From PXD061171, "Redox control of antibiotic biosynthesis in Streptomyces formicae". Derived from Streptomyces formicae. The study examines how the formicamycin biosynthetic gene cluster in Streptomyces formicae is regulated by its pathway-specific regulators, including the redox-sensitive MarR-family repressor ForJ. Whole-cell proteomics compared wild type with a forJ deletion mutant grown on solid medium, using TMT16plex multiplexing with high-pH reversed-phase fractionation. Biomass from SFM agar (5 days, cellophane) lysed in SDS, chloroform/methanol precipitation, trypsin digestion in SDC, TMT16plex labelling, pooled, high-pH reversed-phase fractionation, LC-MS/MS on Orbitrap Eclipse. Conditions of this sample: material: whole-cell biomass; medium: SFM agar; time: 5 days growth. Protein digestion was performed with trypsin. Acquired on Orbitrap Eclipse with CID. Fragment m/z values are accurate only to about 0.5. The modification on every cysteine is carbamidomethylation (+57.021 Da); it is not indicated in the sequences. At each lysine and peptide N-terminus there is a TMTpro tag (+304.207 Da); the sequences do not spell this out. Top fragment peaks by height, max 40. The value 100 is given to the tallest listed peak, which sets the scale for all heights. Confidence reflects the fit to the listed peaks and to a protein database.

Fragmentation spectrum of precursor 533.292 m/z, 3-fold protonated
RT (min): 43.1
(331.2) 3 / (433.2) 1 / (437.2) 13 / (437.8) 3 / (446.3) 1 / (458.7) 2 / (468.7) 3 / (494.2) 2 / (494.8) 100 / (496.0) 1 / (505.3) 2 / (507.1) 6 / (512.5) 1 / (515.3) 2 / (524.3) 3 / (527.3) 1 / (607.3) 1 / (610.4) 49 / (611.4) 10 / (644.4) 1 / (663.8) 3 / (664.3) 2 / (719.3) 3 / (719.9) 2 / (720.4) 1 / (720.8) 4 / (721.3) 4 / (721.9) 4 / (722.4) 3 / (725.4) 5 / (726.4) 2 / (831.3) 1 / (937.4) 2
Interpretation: AERPDDPQLPR
Confidence: almost certain
Lower-ranked matches: none close
PTMs: only the fixed ones
Elemental formula: C62[13C]7H113N19[15N]2O22
Calculated mass: 1596.8545 Da
Explained intensity: 76%
Bond coverage: 4 of 10
From protein: Cytoplasmic membrane protein FsxA (KY5_1164c, A0A291Q3J7)
Location: 182-192
Measured neutral mass: 1596.854 Da
Residues the ladder does not order: A1-R3, P4-D5, P7-L9, P10-R11
Identified fragments:
- 610.4: y5
- 725.4: y6
- 331.2: b3 2+
- 437.2: b5 2+
- 494.8: b6 2+
- 663.8: b9 2+
- 611.4: y5 isotope
- 726.4: y6 isotope